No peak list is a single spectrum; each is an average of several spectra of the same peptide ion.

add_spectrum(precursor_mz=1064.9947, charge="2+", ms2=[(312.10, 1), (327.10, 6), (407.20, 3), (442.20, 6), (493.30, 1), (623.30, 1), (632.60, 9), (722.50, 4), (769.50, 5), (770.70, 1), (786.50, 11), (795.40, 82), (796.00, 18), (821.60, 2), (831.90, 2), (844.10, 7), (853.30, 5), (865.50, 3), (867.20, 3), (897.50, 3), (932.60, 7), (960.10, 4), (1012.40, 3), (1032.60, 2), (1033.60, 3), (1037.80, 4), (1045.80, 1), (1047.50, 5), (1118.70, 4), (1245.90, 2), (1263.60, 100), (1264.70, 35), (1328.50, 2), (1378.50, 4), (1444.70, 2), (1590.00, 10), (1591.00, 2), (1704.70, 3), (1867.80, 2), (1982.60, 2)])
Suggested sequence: Q(pyro)VTLDPNDPSFYEQLHDK
Assignment confidence: 99%
Chemical formula: C95H137N23O33 | Monoisotopic mass: 2127.9749 Da | Explained intensity: 80% | Backbone bonds with an ion: 8 of 17 | Protein: RNA polymerase II-associated protein rba50 (rba50, O43088) | Protein's organism: Schizosaccharomyces pombe
Peak annotations:
mz,ion
407.20,b4-H2O
632.60,y10++
769.50,y6
786.50,y13-H2O++
795.40,y13++
844.10,y14-H2O++
853.30,y14++
932.60,y7
960.10,y16++
1032.60,b10-H2O
1033.60,b10-NH3
1263.60,y10
1264.70,y10 isotope
1378.50,y11
1590.00,y13
1591.00,y13 isotope
1704.70,y14
1867.80,b16

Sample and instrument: Organism(s): Schizosaccharomyces pombe. Fragmentation was done with CID. Fragment masses are of low resolution, good to about 0.5 m/z.